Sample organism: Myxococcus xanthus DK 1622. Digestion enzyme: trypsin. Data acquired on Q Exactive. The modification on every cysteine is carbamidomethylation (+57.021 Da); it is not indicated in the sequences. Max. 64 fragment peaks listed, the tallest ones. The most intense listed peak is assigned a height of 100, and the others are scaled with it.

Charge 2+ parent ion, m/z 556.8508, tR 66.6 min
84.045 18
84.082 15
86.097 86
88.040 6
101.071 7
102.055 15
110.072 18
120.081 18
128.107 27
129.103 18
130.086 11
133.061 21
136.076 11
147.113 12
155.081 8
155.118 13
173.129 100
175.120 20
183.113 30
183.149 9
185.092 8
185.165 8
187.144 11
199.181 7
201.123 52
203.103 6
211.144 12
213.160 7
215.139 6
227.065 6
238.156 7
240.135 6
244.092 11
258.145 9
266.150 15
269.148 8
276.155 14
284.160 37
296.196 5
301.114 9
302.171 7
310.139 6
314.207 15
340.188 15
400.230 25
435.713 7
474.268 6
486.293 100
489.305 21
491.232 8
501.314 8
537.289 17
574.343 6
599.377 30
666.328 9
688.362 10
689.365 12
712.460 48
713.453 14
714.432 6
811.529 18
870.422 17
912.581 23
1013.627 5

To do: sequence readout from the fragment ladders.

The precursor at m/z 556.8508, charge 2+, has a neutral mass of 1111.687 Da.

y-ion ladder, read starting at the C-terminus, from H2O plus a proton (19.018):
y1 147.113: +128.095 = K
y2 276.155: +129.042 = E
y4 486.293: +210.138 = a gap that could be L/I + P
y5 599.377: +113.084 = L/I
y6 712.460: +113.083 = L/I
y7 811.529: +99.069 = V
y8 912.581: +101.052 = T
y9 1013.627: +101.046 = T
MH+ - last y ion: 99.07 = V

b series (read from the N-terminus; start 1.007, a proton):
b2 201.123: +200.116 = a gap that could be L/I + S, or T + V
b3 302.171: +101.048 = T

The steps fix VTTVLL<gap 210.138>EK, where a mass stands for residues that they leave open. Mass does not tell L from I, so L stands for either.

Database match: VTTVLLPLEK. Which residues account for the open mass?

210.138 = PL (calculated 210.137)
Calculated mass 1111.685 Da; observed 1111.687 Da.

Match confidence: 99%
Labelled peaks: a2 = 173.129; y4 = 486.293; Imm-L/I = 86.097; b2 = 201.123; y6 = 712.460; b3-H2O = 284.160; b2-H2O = 183.113; y5 = 599.377; y8 = 912.581; Imm-E-H2O = 84.045; y7 = 811.529; y1-H2O = 129.103; Imm-E = 102.055; Imm-K-NH3 = 84.082; TVL internal = 314.207; PLE internal = 340.188; y2 = 276.155; y1 = 147.113; LP internal = 211.144; y1-NH3 = 130.086; y2-H2O = 258.145; LP-CO internal = 183.149; VL-CO internal = 185.165; TT-H2O internal = 185.092; b3 = 302.171; VL internal = 213.160; TT internal = 203.103; TVL-H2O internal = 296.196; y9 = 1013.627